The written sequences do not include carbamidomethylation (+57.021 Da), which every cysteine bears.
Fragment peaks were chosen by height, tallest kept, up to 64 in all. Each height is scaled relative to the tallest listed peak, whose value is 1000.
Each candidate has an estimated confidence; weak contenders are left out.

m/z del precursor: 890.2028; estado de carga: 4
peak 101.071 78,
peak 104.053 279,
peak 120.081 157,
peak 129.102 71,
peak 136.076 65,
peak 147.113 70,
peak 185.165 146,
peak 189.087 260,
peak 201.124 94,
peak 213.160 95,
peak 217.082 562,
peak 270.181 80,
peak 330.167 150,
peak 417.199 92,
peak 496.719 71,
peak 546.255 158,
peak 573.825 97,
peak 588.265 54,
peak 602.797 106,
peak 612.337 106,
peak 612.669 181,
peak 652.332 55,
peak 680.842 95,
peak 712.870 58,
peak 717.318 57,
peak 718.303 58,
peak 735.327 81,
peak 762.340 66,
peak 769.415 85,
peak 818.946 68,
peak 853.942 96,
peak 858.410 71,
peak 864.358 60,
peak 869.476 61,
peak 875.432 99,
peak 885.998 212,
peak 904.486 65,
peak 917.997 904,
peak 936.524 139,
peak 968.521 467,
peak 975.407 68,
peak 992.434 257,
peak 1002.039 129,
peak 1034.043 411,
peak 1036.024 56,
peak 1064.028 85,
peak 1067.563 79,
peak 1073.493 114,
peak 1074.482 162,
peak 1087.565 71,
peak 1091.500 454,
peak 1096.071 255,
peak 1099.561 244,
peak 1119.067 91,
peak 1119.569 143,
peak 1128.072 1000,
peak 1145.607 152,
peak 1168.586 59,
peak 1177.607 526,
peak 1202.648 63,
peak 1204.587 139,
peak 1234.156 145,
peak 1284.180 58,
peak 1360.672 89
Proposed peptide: SELSGNFEQVIVGMMTPTVLYDVQELRRAM[Oxidation]K
Assignment confidence: 99%
Modifications: oxidation on M30
Molecular formula: C154H253N41O49S3
Error: +2.6 ppm
Bond coverage: 19 of 30
Protein's organism: Homo sapiens
Neutral mass: 3556.782 Da
Ions assigned:
| m/z | ion |
|---|---|
| 101.071 | immonium Q |
| 104.053 | immonium M |
| 120.081 | immonium F |
| 129.102 | y1-H2O+ |
| 136.076 | immonium Y |
| 147.113 | y1+ |
| 185.165 | int VI-CO |
| 189.087 | a2+ |
| 201.124 | int LS |
| 213.160 | int VI |
| 217.082 | b2+ |
| 270.181 | int IVG |
| 330.167 | b3+ |
| 417.199 | b4+ |
| 573.825 | y9++ |
| 588.265 | b6+ |
| 612.337 | y15+++ |
| 612.669 | y15+++ 13C |
| 712.870 | y11++ |
| 717.318 | b7-H2O+ |
| 718.303 | b7-NH3+ |
| 735.327 | b7+ |
| 769.415 | y12++ |
| 818.946 | y13++ |
| 869.476 | y14++ |
| 885.998 | y15-CH4SO++ |
| 917.997 | y15++ |
| 936.524 | y16-CH4SO++ |
| 968.521 | y16++ |
| 975.407 | b9-NH3+ |
| 992.434 | b9+ |
| 1002.039 | y17-CH4SO++ |
| 1034.043 | y17++ |
| 1067.563 | y18-CH4SO++ |
| 1073.493 | b10-H2O+ |
| 1074.482 | b10-NH3+ |
| 1091.500 | b10+ |
| 1096.071 | y19-CH4SO++ |
| 1099.561 | y18++ |
| 1119.067 | y19-H2O++ |
| 1119.569 | y19-NH3++ |
| 1128.072 | y19++ |
| 1145.607 | y20-CH4SO++ |
| 1177.607 | y20++ |
| 1204.587 | b11+ |
| 1234.156 | y21++ |
| 1360.672 | b13+ |

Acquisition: Material from Homo sapiens was analysed. Sample conditions: method: Q Exactive, LC-MS/MS. Proteolysis was carried out with trypsin. Fragmentation: HCD.